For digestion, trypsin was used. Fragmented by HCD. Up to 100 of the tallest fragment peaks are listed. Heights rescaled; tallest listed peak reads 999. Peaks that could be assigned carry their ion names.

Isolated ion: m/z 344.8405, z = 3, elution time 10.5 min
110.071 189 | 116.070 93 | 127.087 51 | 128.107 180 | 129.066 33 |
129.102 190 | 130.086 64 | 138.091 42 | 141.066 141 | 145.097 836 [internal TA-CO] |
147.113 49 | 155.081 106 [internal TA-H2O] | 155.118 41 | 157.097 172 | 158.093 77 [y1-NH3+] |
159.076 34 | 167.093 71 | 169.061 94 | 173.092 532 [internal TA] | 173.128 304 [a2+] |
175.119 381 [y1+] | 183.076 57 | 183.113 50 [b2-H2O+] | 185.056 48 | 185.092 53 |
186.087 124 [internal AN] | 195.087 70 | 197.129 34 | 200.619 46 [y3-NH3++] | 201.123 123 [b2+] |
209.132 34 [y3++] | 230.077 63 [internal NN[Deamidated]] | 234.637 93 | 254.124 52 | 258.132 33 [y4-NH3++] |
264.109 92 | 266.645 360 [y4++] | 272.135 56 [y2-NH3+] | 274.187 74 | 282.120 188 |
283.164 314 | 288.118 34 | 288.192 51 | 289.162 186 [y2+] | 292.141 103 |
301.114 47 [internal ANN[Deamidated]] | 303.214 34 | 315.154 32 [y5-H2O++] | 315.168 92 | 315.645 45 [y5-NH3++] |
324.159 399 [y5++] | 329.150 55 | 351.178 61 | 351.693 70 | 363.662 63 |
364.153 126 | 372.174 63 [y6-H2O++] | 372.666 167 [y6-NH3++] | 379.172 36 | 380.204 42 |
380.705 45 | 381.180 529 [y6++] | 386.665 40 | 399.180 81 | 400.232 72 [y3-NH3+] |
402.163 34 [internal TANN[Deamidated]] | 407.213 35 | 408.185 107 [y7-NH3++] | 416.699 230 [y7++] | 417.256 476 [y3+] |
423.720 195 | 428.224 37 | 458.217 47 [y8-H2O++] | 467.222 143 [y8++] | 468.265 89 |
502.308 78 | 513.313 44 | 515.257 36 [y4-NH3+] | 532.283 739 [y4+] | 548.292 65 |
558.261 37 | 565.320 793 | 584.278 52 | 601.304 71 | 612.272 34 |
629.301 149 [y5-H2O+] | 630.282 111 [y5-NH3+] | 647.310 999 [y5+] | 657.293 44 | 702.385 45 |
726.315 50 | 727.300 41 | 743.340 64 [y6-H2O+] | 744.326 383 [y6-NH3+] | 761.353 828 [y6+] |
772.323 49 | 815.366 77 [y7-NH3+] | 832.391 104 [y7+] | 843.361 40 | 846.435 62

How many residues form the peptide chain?
Number of residues: 9.

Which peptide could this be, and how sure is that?
* VTANN[Deamidated]DKNR | 99%

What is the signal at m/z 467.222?
The signal at m/z 467.222 corresponds to y8++, namely the last 8 residues (TANNDKNR), charge 2+.

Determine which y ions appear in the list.
y1, y2, y3, y4, y5, y6, y7 and y8.

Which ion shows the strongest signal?
It is y5+ at m/z 647.310: the last 5 residues (NDKNR), charge 1+.

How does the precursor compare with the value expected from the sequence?
A theoretical m/z of 344.8405 puts the error at +0.1 ppm.